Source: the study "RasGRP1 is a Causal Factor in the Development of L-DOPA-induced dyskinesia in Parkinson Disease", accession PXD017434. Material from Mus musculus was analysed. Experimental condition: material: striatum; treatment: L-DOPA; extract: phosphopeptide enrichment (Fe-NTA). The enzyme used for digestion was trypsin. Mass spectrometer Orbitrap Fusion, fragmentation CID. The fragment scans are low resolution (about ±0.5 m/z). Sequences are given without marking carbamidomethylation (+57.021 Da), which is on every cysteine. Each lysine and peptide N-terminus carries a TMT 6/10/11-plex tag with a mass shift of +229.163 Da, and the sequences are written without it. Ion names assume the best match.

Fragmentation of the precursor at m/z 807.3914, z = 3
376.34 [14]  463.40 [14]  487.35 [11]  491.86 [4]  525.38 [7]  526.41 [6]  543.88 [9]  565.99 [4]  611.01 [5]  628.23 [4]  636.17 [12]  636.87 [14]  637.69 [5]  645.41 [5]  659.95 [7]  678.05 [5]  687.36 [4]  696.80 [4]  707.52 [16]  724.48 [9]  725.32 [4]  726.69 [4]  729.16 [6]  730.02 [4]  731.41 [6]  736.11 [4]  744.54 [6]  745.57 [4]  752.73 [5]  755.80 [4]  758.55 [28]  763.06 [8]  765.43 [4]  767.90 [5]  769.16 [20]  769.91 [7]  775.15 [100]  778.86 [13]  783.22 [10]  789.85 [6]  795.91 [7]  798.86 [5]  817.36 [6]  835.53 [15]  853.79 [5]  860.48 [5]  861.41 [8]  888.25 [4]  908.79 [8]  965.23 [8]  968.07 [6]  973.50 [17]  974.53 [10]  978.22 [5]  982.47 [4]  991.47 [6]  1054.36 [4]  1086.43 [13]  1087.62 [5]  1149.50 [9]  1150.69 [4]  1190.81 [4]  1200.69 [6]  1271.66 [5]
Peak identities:
m/z 376.34: y1
m/z 463.40: y2
m/z 487.35: b7++
m/z 543.88: b8++
m/z 611.01: y8++
m/z 636.17: b10++
m/z 707.52: y4
m/z 724.48: y10++
m/z 744.54: b12-H3PO4++
m/z 775.15: prec-H3PO4+++
m/z 835.53: y5
m/z 860.48: b6
m/z 968.07: y15-H3PO4++
m/z 973.50: b7
m/z 974.53: b7 M+1
m/z 982.47: y6
m/z 1086.43: b8
m/z 1087.62: b8 M+1
m/z 1149.50: y7
m/z 1150.69: y7 M+1
m/z 1200.69: b9
m/z 1271.66: b10
Peptide: SAEDLDLLNAS[Phospho]FQDESK, near certain
Chemical formula: C95[13C]8H165N22[15N]2O40P; Calculated monoisotopic mass: 2419.1562 Da; Mass error: -1.6 ppm; Neutral mass: 2419.152 Da